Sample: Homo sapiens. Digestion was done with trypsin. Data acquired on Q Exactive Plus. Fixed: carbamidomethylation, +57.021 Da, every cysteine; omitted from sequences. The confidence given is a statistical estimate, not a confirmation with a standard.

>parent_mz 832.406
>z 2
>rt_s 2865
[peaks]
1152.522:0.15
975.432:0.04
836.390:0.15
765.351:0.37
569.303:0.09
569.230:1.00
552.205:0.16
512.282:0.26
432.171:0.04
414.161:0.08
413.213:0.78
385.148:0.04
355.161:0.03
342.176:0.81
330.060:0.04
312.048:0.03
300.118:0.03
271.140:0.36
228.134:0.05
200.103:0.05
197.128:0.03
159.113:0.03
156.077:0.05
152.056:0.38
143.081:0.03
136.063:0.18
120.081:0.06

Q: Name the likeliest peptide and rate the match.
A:
  (carb)-VQAAVGTSAAPVPSDNH, probability 0.90

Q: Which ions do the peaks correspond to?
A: 569.230: y5+ | 342.176: b3+ | 413.213: b4+ | 765.351: y7+ | 271.140: b2+ | 512.282: b5+ | 552.205: y5-NH3+ | 1152.522: y12+ | 836.390: y8+ | 569.303: b6+ | 414.161: internal-PSDN | 228.134: internal-AVG | 156.077: y1+ | 200.103: internal-QA | 385.148: y3+ | 143.081: b1+ | 300.118: internal-PSD | 197.128: internal-PV